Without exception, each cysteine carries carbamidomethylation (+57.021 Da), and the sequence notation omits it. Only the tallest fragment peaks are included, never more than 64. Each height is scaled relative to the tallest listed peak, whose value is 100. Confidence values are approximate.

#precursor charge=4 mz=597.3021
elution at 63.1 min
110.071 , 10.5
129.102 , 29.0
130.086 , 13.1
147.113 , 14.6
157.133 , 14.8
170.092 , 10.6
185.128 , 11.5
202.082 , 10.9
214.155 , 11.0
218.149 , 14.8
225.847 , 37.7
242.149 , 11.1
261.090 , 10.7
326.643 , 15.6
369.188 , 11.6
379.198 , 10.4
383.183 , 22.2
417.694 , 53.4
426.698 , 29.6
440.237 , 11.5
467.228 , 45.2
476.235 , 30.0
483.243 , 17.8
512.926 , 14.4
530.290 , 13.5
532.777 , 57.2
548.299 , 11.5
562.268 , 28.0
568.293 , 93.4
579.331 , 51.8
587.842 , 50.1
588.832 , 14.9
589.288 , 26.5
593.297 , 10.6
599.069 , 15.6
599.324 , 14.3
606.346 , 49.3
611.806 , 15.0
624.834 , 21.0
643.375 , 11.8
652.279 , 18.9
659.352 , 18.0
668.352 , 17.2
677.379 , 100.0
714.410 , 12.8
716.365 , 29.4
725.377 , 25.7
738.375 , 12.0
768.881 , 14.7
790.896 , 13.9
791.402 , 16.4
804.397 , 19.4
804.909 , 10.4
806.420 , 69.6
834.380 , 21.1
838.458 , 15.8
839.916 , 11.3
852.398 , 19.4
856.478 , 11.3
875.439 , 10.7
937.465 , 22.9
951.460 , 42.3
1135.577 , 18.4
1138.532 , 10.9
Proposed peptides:
1) RHEN(deam)NLSVLAISNMEASSTLAK: low
2) RHENN(deam)LSVLAISNMEASSTLAK: low
The site of the modification is ambiguous.
Protein: AT-rich interactive domain-containing protein 2 (ARID2, Q68CP9); Protein positions: 1792-1813; Observed mass: 2385.179 Da
Marked peaks, assuming the first: 110.071 [immonium H]; 129.102 [y1-H2O]; 130.086 [y1-NH3]; 147.113 [y1]; 157.133 [LA-CO internal]; 185.128 [LA internal]; 202.082 [SN internal]; 218.149 [y2]; 261.090 [ME internal]; 326.643 [b5++]; 379.198 [b10+++]; 383.183 [b6++]; 417.694 [b7-H2O++]; 426.698 [b7++]; 467.228 [b8-H2O++]; 476.235 [b8++]; 532.777 [b9++]; 568.293 [b10++]; 606.346 [y6]; 624.834 [b11++]; 652.279 [b5]; 659.352 [b12-H2O++]; 668.352 [b12++]; 677.379 [y7]; 716.365 [b13-H2O++]; 725.377 [b13++]; 790.896 [b14++]; 791.402 [b14++ iso1]; 806.420 [y8]; 834.380 [b7-H2O]; 852.398 [b7]; 937.465 [y9]; 951.460 [b8]; 1135.577 [b10]; 1138.532 [y11]

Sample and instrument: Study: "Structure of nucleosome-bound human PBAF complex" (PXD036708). Material from Homo sapiens was analysed. Sample conditions: strain: Expi293F; material: purified recombinant PBAF complex bound to acetylated nucleosome; treatment: DSS cross-linking with ADP-BeF3. Enzyme used for proteolysis: trypsin. Mass spectrometer: Q Exactive. Fragmentation method: HCD.